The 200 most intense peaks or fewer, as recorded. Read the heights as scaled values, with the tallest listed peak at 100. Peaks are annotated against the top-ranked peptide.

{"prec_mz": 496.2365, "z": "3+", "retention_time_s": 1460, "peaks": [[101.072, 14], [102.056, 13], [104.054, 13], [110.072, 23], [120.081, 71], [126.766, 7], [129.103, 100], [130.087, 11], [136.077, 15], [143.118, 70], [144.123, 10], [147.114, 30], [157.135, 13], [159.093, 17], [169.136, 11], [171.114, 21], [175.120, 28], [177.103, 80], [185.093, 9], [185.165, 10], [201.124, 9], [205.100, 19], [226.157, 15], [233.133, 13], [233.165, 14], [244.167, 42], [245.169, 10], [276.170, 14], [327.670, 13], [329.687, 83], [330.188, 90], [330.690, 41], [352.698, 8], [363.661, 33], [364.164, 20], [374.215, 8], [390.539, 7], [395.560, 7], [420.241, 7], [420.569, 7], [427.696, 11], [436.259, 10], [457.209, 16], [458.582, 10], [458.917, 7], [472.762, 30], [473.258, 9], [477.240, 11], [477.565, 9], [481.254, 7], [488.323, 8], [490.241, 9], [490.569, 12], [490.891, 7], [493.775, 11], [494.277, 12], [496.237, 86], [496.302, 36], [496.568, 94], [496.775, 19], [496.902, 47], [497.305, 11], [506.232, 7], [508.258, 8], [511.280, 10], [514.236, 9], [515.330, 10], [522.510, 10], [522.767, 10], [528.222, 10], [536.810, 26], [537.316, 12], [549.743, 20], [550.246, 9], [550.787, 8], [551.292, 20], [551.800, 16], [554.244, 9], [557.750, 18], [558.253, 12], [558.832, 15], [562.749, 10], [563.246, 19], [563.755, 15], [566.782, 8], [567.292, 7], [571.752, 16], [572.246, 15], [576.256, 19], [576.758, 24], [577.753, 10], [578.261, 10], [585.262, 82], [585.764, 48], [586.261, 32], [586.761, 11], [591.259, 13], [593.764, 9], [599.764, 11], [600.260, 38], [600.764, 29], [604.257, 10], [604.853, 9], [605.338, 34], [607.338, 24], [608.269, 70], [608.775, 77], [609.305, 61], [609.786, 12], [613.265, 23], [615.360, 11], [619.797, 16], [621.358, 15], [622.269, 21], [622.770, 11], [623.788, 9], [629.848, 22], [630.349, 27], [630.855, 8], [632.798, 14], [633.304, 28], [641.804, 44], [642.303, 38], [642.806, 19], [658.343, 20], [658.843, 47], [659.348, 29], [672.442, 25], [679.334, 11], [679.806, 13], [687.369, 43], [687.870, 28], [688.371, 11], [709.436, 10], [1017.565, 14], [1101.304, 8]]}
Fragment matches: 147.11: y1, 244.17: y2, 549.74: y11++, 585.26: y12++, 641.80: y13++, 205.10: b2, 129.10: y1-H2O, 130.09: y1-NH3, 226.16: y2-H2O, 576.26: y12-H2O++, 632.80: y13-H2O++, 177.10: a2, 496.24: parent+++, 101.07: imm. Q, 120.08: imm. F, 245.17: y2 M+1, 496.57: parent+++ M+1, 496.90: parent+++ M+2, 550.25: y11++ M+1, 576.76: y12-H2O++ M+1, 585.76: y12++ M+1, 586.26: y12++ M+2, 586.76: y12++ M+3, 642.30: y13++ M+1, 642.81: y13++ M+2
Best candidate: GFIAALDQSGGSTPK + a calcium ion in place of two protons (+37.947 Da) (site open) (weak)
Precursor neutral mass: 1485.688 Da

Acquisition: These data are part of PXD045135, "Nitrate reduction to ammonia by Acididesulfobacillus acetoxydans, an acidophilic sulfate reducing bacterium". Sampled organism(s): Acididesulfobacillus acetoxydans. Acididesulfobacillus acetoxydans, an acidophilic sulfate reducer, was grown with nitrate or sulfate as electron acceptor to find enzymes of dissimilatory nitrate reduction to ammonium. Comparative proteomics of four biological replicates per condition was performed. Sample details: strain: DSM 29876; material: cells; medium: anoxic basal medium with glycerol and yeast extract; time: mid-exponential phase; treatment: sulfate as electron acceptor (20 mM sulfate). Digestion protease: trypsin. Which instrument and fragmentation? Orbitrap Exploris 480 and HCD.